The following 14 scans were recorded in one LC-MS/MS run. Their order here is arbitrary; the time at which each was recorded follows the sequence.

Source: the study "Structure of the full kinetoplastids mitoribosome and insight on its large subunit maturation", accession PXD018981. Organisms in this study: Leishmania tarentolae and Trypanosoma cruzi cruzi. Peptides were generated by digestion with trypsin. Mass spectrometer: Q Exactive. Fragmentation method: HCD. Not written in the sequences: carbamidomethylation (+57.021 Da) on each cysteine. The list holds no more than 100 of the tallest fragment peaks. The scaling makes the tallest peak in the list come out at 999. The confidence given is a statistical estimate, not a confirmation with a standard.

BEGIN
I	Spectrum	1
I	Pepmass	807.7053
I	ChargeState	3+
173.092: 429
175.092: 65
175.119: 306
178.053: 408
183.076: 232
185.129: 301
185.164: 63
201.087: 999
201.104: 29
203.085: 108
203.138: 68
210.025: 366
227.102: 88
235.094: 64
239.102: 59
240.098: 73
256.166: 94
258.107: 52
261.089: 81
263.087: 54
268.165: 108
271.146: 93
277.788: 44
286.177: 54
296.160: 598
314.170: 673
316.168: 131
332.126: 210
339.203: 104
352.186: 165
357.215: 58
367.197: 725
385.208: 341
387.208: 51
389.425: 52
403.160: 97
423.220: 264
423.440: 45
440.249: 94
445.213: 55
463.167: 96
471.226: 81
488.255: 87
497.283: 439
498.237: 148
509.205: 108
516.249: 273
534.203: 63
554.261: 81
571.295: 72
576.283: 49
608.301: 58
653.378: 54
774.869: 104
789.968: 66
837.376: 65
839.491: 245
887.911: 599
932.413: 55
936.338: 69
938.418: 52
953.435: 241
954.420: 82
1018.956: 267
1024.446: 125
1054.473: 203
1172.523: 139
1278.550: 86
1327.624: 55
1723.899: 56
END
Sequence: EALAMMPEGFETCDVSRPPQR, firm
Fragment ions: a2 173.092; int AM-CO 175.092; y1 175.119; b2-H2O 183.076; int AL 185.129; b2 201.087; int AM 203.085; int PE 227.102; int MM-CO 235.094; int ALA 256.166; int MM 263.087; a3 286.177; b3-H2O 296.160; b3 314.170; int LAM 316.168; a4 357.215; b4-H2O 367.197; b4 385.208; int ALAM 387.208; a5 488.255; y4 497.283; b5-H2O 498.237; b5 516.249; y10²⁺ 608.301; y5 653.378; y13²⁺ 774.869; y7 839.491; y15²⁺ 887.911; y16²⁺ 953.435; y17²⁺ 1018.956; y18²⁺ 1054.473
Eluted at 109.2 min

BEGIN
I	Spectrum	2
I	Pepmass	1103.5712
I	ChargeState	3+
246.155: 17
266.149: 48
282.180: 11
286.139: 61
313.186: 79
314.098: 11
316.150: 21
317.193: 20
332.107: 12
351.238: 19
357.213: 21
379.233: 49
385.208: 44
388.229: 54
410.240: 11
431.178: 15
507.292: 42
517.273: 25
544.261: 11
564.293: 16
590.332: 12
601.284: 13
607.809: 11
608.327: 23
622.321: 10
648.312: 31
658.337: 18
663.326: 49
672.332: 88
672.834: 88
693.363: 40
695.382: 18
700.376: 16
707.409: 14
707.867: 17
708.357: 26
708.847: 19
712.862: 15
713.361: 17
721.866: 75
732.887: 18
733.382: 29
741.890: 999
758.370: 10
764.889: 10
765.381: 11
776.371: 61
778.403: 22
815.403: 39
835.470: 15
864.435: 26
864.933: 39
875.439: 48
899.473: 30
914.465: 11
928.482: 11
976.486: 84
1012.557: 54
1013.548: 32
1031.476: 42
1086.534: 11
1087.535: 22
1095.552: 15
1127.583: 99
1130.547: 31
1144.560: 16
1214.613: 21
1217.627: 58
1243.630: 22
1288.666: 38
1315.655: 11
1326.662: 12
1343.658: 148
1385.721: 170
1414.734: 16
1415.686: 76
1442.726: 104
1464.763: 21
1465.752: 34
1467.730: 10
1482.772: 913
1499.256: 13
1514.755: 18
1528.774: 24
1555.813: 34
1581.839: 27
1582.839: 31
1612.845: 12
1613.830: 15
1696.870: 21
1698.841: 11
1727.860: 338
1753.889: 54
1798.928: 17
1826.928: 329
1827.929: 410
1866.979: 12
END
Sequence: AQLPERGFLDSEVLGDVPPALQTVQMEAAAR, firm
Fragment ions: y2 246.155; int PPA 266.149; int PAL 282.180; int LGD 286.139; b3 313.186; int DSE-H2O 314.098; y6-NH3²⁺ 316.150; y3 317.193; int DSE 332.107; int PPAL 379.233; int VLGD 385.208; y4 388.229; b4 410.240; int DSEV 431.178; int PPALQ 507.292; y5 517.273; y10-NH3²⁺ 544.261; b10²⁺ 564.293; b11²⁺ 607.809; y6 648.312; b12-H2O²⁺ 663.326; b12²⁺ 672.332; b12²⁺ M+1 672.834; y13²⁺ 693.363; b6 695.382; int PERGFL 700.376; b13-H2O²⁺ 712.862; b13-H2O²⁺ M+1 713.361; b13²⁺ 721.866; y14-H2O²⁺ 732.887; y14-NH3²⁺ 733.382; y14²⁺ 741.890; y7 776.371; b14²⁺ 778.403; b16²⁺ 864.435; b16²⁺ M+1 864.933; y8 875.439; b8 899.473; y9 976.486; b9 1012.557; y10-H2O 1086.534; b10 1127.583; b11 1214.613; y11 1217.627; y12 1288.666; a12 1315.655; b12 1343.658; y13 1385.721; a13 1414.734; b13 1442.726; y14-H2O 1464.763; y14-NH3 1465.752; y14 1482.772; b14 1555.813; y15 1581.839; y15 M+1 1582.839; b15 1612.845; y16 1696.870; b16 1727.860; y17 1753.889; a17 1798.928; b17 1826.928; b17 M+1 1827.929; y18 1866.979
Eluted at 135.4 min

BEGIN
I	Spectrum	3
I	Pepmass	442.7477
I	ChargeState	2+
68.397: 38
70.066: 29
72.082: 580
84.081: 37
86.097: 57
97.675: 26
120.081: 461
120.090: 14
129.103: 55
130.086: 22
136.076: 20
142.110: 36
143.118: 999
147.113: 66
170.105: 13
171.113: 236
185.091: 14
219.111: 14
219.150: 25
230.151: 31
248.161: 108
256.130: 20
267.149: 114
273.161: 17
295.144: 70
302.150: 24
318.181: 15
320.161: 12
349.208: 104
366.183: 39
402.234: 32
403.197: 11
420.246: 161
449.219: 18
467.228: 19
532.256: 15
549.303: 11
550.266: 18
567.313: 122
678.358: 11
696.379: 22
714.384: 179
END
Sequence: AVFFATTK, firm
Fragment ions: Imm-V 72.082; Imm-K-NH3 84.081; Imm-F 120.081; y1-H2O 129.103; y1-NH3 130.086; a2 143.118; y1 147.113; b2 171.113; y2-H2O 230.151; y2 248.161; int FF-CO 267.149; int FF 295.144; int FAT-H2O 302.150; b3 318.181; int FAT 320.161; y3 349.208; int FFA 366.183; y4-H2O 402.234; y4 420.246; int FFAT 467.228; y5-H2O 549.303; y5 567.313; y6-H2O 696.379; y6 714.384
Eluted at 71.5 min

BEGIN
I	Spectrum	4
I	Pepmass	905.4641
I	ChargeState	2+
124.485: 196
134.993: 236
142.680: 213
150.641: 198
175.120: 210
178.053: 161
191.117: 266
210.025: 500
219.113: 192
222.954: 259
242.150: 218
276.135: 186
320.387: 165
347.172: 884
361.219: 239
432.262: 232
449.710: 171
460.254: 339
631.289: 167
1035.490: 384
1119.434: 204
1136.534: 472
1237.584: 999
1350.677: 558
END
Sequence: AFQLLTTGSCAEAVVSR, firm
Fragment ions: y1 175.120; a2 191.117; b2 219.113; int QL 242.150; int FQ 276.135; b3 347.172; y3 361.219; a4 432.262; b4 460.254; y10 1035.490; y11 1136.534; y12 1237.584; y13 1350.677
Eluted at 116.9 min

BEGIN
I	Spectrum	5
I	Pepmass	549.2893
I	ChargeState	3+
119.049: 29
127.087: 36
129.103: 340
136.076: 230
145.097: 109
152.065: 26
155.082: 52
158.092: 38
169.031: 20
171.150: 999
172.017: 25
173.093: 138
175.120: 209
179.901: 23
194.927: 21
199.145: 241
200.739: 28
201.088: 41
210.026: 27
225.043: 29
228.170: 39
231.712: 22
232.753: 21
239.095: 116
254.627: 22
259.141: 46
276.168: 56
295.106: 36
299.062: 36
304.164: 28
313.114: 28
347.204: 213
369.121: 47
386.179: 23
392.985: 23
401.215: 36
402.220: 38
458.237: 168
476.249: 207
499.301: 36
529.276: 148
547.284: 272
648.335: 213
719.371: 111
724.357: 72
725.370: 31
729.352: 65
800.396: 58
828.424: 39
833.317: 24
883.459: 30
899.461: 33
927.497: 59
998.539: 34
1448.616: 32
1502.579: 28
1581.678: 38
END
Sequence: VVKERDAEATAEATR, firm
Fragment ions: int AT-CO 145.097; int AT-H2O 155.082; y1-NH3 158.092; a2 171.150; int AT 173.093; y1 175.120; b2 199.145; int AE 201.088; int VK 228.170; y2-NH3 259.141; y2 276.168; y3 347.204; y4-H2O 458.237; y4 476.249; y5-H2O 529.276; y5 547.284; y6 648.335; y7 719.371; y13²⁺ 724.357; b8 927.497; b9 998.539
Eluted at 36.8 min

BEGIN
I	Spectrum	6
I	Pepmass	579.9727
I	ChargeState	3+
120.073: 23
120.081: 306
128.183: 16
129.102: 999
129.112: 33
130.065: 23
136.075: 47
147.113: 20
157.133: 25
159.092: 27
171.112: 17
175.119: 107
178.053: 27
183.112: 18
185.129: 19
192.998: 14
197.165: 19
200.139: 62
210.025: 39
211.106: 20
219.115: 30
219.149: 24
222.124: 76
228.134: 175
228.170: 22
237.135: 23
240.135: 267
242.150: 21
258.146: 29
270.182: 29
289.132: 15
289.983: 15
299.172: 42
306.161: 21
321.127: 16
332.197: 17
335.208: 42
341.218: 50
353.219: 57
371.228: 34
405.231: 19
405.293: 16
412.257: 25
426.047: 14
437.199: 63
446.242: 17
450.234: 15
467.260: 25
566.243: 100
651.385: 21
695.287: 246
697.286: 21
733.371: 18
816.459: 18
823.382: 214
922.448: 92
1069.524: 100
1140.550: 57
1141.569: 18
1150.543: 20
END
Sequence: EKLNLAFVKEEMMR, firm
Fragment ions: Imm-F 120.081; Imm-R 129.112; int LA-CO 157.133; y1 175.119; int LA 185.129; int LN-CO 200.139; int AF 219.115; int LN 228.134; int VK 228.170; b2-H2O 240.135; b2 258.146; y2-NH3 289.132; int NLA 299.172; y2 306.161; int LAF 332.197; int LNL 341.218; b3-H2O 353.219; b3 371.228; int LNLA 412.257; y3 437.199; int NLAF 446.242; b4-H2O 467.260; y4 566.243; b6-H2O 651.385; y5 695.287; b7 816.459; y6 823.382; y7 922.448; y8 1069.524; y9 1140.550
Eluted at 109.9 min

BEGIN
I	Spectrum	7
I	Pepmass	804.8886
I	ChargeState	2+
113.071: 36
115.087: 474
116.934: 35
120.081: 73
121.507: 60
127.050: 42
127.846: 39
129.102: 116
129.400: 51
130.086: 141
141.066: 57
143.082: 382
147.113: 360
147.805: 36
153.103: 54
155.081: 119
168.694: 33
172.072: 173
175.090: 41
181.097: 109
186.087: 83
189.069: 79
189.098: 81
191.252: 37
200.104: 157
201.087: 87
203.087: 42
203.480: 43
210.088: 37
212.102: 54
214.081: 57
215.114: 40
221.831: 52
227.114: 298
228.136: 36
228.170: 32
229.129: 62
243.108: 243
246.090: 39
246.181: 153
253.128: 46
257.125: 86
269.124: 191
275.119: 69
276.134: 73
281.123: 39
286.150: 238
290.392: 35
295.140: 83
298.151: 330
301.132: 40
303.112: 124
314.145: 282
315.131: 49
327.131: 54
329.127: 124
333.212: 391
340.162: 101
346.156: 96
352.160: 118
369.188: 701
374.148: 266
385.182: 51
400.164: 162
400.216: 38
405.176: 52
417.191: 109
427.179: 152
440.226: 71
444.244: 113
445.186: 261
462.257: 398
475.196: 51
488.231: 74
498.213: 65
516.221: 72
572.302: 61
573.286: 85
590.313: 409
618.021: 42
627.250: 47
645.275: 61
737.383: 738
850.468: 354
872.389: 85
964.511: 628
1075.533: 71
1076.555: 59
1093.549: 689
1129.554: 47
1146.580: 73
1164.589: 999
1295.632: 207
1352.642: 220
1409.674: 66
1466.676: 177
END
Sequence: AAGGGMAENLFQESVK, firm
Fragment ions: a2 115.087; Imm-F 120.081; y1-H2O 129.102; y1-NH3 130.086; b2 143.082; y1 147.113; int GGG 172.072; int MA-CO 175.090; int AGG 186.087; int GM 189.069; b3 200.104; int AE 201.087; int MA 203.087; int NL 228.136; y2-H2O 228.170; a4 229.129; int AGGG 243.108; int GGM 246.090; y2 246.181; b4 257.125; int FQ 276.134; a5 286.150; int GGGM 303.112; b5 314.145; int AEN 315.131; y3 333.212; int FQE 405.176; a6 417.191; b6-H2O 427.179; y4-H2O 444.244; b6 445.186; y4 462.257; a7 488.231; b7-H2O 498.213; b7 516.221; y5-H2O 572.302; y5-NH3 573.286; y5 590.313; b8-H2O 627.250; y6 737.383; y7 850.468; b10 872.389; y8 964.511; y9-H2O 1075.533; y9 1093.549; y10-H2O 1146.580; y10 1164.589; y11 1295.632; y12 1352.642; y13 1409.674
Eluted at 108.3 min

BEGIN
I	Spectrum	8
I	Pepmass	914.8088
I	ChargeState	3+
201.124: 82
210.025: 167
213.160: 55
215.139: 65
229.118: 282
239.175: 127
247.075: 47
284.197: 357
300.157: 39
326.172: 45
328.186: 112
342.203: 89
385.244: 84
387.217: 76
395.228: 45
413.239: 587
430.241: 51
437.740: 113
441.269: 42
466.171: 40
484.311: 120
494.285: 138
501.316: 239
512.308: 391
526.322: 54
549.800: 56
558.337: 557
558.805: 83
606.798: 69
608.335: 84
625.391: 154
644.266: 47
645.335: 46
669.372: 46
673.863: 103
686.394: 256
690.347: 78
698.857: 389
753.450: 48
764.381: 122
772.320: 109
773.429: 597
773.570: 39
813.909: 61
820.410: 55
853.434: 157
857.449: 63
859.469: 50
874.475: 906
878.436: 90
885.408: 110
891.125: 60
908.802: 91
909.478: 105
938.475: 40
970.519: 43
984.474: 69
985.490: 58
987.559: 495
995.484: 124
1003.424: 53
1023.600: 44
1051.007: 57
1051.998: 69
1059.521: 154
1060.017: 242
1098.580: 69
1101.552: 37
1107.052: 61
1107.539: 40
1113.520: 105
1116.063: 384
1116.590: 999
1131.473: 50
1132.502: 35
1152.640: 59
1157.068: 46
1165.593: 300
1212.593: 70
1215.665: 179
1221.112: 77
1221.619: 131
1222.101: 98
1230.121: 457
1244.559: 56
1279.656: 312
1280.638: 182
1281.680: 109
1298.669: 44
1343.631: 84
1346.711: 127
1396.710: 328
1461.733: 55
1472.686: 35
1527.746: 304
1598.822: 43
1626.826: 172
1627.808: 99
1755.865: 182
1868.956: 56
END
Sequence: ALVEVLQNREEDMVELTSQGPTRK, firm
Fragment ions: int VE-CO 201.124; int LV 213.160; int LT 215.139; int VE 229.118; int DM 247.075; b3 284.197; int VEV 328.186; int LVE 342.203; a4 385.244; y7²⁺ 387.217; b4-H2O 395.228; b4 413.239; y8²⁺ 437.740; int LVEV 441.269; a5 484.311; y9²⁺ 494.285; y4 501.316; b5 512.308; y10-H2O²⁺ 549.800; y5 558.337; y10²⁺ 558.805; y11²⁺ 608.335; b6 625.391; y6-NH3 669.372; y12²⁺ 673.863; y6 686.394; b12-NH3²⁺ 690.347; b12²⁺ 698.857; b7 753.450; b13²⁺ 764.381; y7 773.429; b14²⁺ 813.909; y21³⁺ 820.410; y22³⁺ 853.434; y8-NH3 857.449; y8 874.475; b15²⁺ 878.436; y23³⁺ 891.125; p-H2O³⁺ 908.802; y16²⁺ 938.475; y9-NH3 970.519; b17²⁺ 985.490; y9 987.559; y17²⁺ 995.484; b9 1023.600; y18-NH3²⁺ 1051.007; y18²⁺ 1059.521; y18²⁺ M+1 1060.017; y10-H2O 1098.580; y19-H2O²⁺ 1107.052; y19-NH3²⁺ 1107.539; y19²⁺ 1116.063; y10 1116.590; b10 1152.640; y20-NH3²⁺ 1157.068; y20²⁺ 1165.593; y11 1215.665; y21-H2O²⁺ 1221.112; y21-NH3²⁺ 1221.619; y21²⁺ 1230.121; y22²⁺ 1279.656; b11 1281.680; b23²⁺ 1298.669; y12 1346.711; b12 1396.710; y13 1461.733; b13 1527.746; a14 1598.822; b14 1626.826; b15 1755.865; b16 1868.956
Eluted at 119.9 min

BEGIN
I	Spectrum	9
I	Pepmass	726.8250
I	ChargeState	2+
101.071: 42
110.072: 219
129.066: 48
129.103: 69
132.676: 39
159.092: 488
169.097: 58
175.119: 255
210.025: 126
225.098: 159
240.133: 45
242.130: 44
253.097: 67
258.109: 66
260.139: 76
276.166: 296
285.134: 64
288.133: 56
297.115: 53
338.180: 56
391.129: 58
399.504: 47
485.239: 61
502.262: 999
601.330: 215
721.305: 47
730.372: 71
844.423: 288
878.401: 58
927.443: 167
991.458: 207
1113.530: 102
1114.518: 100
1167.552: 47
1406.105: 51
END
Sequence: SSTWM[Oxidation]NEVPETR, firm
Fragment ions: Imm-W 159.092; y1 175.119; b3-H2O 258.109; int TW-CO 260.139; y2 276.166; int TW 288.133; int M[Oxidation]NE 391.129; y4-NH3 485.239; y4 502.262; y5 601.330; y6 730.372; y7 844.423; y8 991.458; y9-CH4SO 1113.530
Eluted at 74.4 min

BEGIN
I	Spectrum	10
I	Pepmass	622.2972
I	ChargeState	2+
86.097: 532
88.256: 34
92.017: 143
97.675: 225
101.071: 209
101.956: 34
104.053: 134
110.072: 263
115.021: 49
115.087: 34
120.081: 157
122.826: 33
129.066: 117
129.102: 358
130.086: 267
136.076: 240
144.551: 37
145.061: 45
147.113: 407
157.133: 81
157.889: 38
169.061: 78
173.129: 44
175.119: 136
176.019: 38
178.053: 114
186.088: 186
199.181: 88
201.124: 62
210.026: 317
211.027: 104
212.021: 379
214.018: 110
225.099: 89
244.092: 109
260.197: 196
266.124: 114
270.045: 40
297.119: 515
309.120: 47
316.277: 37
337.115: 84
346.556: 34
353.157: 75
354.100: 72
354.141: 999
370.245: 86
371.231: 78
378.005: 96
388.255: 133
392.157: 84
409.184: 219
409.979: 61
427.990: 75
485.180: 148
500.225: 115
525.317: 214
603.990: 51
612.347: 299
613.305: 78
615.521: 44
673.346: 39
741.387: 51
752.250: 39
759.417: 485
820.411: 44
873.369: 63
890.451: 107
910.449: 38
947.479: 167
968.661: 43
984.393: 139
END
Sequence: [Gln->pyro-Glu]-QGQGMFSHQLK, firm
Fragment ions: Imm-L/I 86.097; Imm-Q 101.071; Imm-M 104.053; Imm-H 110.072; Imm-F 120.081; y1-H2O 129.102; y1-NH3 130.086; y1 147.113; b2 169.061; int GQ 186.088; int SH 225.099; y2 260.197; int HQ 266.124; b3 297.119; b4-NH3 337.115; int SHQ 353.157; b4 354.141; y3-H2O 370.245; y3-NH3 371.231; y3 388.255; b5 485.180; int FSHQ 500.225; y4 525.317; y5 612.347; y6 759.417; y7 890.451; y8 947.479; b9 984.393
Eluted at 77.5 min

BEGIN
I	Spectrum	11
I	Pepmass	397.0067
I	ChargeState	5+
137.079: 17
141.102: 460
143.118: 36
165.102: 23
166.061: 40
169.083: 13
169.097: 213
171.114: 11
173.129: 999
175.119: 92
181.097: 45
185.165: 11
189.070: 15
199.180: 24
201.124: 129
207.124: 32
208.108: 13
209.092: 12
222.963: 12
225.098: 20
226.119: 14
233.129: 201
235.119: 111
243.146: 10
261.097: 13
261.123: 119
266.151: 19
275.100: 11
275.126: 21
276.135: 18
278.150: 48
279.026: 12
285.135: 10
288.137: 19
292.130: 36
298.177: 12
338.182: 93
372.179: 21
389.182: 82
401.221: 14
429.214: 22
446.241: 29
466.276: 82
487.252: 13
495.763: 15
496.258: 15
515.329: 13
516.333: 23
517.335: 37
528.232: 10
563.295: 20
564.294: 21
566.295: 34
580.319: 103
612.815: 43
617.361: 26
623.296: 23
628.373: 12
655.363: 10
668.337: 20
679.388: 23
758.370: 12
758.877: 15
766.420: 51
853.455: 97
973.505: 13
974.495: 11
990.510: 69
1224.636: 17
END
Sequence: SLPAPYQPHHSSVNKYR, firm
Fragment ions: int PA-CO 141.102; int PA 169.097; a2 173.129; y1 175.119; b2 201.124; int PH-CO 207.124; int HS 225.098; int QP 226.119; int PY-CO 233.129; int PH 235.119; int NK 243.146; int PY 261.123; int PAP 266.151; int HH 275.126; int YQ 292.130; b3 298.177; y2 338.182; int PHH 372.179; int PYQ 389.182; int PAPY 429.214; y3 466.276; b9-H2O²⁺ 487.252; y8²⁺ 495.763; b9²⁺ 496.258; y4-NH3 563.295; y9²⁺ 564.294; y4 580.319; y10²⁺ 612.815; int PYQPH 623.296; y11-NH3²⁺ 668.337; y5 679.388; b14²⁺ 758.370; b14²⁺ M+1 758.877; y6 766.420; y7 853.455; y8 990.510; y10 1224.636
Eluted at 54.9 min

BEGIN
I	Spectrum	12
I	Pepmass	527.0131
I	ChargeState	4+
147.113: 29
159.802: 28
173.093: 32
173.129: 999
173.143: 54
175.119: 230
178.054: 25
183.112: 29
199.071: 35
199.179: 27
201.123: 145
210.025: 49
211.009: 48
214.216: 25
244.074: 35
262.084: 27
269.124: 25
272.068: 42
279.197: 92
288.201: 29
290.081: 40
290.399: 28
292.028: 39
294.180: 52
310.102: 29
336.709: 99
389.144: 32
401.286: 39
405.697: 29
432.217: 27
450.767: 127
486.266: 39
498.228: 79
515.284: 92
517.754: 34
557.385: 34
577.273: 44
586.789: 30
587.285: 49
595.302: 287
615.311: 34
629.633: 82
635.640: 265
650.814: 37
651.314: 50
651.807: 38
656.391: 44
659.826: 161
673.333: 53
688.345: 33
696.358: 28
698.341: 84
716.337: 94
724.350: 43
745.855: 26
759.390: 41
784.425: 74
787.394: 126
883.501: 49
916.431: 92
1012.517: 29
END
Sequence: SLERETAECEVEDRLLR, firm
Fragment ions: int TA 173.093; a2 173.129; y1 175.119; b2-H2O 183.112; b2 201.123; int EC-CO 262.084; int EC-H2O 272.068; y4²⁺ 279.197; y2 288.201; int EC 290.081; y5²⁺ 336.709; y3 401.286; y7²⁺ 450.767; b4 486.266; y8²⁺ 515.284; y4 557.385; y9-NH3²⁺ 586.789; y9²⁺ 595.302; b5 615.311; y15³⁺ 635.640; y10-H2O²⁺ 650.814; y10-NH3²⁺ 651.314; y10²⁺ 659.826; y16³⁺ 673.333; b6-H2O 698.341; y12²⁺ 745.855; y6-NH3 784.425; b7 787.394; y7-NH3 883.501; b8 916.431
Eluted at 97.8 min

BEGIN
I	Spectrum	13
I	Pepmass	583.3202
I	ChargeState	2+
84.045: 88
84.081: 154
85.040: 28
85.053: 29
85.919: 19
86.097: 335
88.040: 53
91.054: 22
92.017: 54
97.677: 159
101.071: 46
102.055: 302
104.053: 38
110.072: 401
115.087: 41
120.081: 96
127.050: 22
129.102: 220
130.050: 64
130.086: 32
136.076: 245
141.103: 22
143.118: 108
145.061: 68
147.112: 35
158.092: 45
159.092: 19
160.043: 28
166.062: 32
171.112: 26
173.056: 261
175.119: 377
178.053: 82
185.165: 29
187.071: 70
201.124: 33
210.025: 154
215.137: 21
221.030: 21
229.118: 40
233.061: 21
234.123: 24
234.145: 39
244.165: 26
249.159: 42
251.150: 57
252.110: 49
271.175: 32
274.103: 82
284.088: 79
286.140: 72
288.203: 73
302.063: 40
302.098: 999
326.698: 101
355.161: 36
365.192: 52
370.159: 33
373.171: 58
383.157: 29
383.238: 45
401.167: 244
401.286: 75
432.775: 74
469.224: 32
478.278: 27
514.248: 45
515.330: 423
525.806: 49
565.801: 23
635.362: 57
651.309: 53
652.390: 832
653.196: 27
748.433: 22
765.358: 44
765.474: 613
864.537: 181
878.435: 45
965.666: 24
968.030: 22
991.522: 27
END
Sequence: DGEVLHNILR, firm
Fragment ions: Imm-E-H2O 84.045; Imm-L/I 86.097; a1 88.040; Imm-E 102.055; Imm-H 110.072; a2 145.061; y1-NH3 158.092; b2 173.056; y1 175.119; int GE 187.071; int EV-CO 201.124; int EV 229.118; int LH 251.150; int HN 252.110; y2-NH3 271.175; a3 274.103; b3-H2O 284.088; int GEV 286.140; y2 288.203; b3 302.098; y5²⁺ 326.698; int LHN 365.192; a4 373.171; b4-H2O 383.157; y6²⁺ 383.238; b4 401.167; y3 401.286; y7²⁺ 432.775; int LHNI 478.278; b5 514.248; y4 515.330; y9²⁺ 525.806; y5-NH3 635.362; b6 651.309; y5 652.390; b7 765.358; y6 765.474; y7 864.537; b8 878.435; b9 991.522
Eluted at 84.3 min

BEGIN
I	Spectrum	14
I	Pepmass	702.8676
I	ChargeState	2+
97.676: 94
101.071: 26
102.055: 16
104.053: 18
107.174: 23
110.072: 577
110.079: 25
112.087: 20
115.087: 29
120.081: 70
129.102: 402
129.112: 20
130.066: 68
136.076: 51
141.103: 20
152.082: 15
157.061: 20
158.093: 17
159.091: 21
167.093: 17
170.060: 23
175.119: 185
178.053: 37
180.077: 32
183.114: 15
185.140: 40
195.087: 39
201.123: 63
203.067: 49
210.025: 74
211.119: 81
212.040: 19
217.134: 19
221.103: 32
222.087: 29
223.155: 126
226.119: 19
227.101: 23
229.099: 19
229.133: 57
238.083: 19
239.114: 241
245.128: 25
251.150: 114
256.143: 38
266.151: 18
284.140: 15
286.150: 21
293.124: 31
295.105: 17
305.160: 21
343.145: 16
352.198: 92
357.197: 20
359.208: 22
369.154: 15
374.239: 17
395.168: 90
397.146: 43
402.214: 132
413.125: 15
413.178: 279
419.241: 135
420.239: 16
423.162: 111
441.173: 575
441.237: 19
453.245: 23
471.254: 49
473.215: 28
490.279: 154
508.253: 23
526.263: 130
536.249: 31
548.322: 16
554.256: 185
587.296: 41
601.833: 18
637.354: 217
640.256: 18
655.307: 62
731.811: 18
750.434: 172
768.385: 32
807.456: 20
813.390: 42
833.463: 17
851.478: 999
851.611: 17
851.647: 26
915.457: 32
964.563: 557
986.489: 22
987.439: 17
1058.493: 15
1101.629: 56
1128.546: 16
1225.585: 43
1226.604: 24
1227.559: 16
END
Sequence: SDTHITLFAPFR, firm
Fragment ions: Imm-H 110.072; Imm-R-NH3 112.087; Imm-F 120.081; Imm-R 129.112; y1-NH3 158.093; y1 175.119; b2 203.067; int TH-CO 211.119; int PF-CO 217.134; int TH-H2O 221.103; int HI-CO 223.155; int TH 239.114; int PF 245.128; int HI 251.150; y2-NH3 305.160; int THI 352.198; y3-NH3 402.214; a4 413.178; y3 419.241; b4-H2O 423.162; b4 441.173; int THIT 453.245; y4 490.279; a5 526.263; b5-H2O 536.249; b5 554.256; y10²⁺ 601.833; y5 637.354; b6 655.307; y6 750.434; b7 768.385; y7-H2O 833.463; y7 851.478; b8 915.457; y8 964.563; b9 986.489; y9 1101.629
Eluted at 113.8 min